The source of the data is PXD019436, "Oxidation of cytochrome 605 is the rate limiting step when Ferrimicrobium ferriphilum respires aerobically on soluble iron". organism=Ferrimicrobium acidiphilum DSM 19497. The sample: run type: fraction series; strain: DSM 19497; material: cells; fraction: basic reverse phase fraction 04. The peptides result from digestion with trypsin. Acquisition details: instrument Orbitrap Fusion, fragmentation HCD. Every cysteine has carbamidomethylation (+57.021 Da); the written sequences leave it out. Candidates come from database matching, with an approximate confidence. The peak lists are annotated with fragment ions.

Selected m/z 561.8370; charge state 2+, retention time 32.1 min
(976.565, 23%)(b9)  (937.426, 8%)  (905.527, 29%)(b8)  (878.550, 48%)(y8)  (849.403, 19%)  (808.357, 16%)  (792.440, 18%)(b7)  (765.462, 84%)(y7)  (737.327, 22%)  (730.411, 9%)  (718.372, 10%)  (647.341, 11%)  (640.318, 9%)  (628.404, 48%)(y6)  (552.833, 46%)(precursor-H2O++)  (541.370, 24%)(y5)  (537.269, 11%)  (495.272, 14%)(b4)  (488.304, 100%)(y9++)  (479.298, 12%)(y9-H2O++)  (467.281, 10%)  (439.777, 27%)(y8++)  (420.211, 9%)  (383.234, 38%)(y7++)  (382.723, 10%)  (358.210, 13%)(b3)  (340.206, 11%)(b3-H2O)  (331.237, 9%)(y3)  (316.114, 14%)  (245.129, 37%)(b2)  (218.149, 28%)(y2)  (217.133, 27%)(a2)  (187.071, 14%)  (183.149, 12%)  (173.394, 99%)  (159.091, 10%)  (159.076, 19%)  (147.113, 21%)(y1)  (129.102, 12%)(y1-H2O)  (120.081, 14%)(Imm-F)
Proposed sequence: FPIHSPIIAK (0.99)
Elemental formula: C55H87N13O12
Theoretical neutral mass: 1121.6597 Da
Error: -0.2 ppm
Explained intensity: 69%
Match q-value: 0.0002
Protein match: Large ribosomal subunit protein bL19 (rplS, A0A0D8FVM7)
Cleavage: one end was not made by the enzyme
Residues whose order the peaks leave open: P6-I7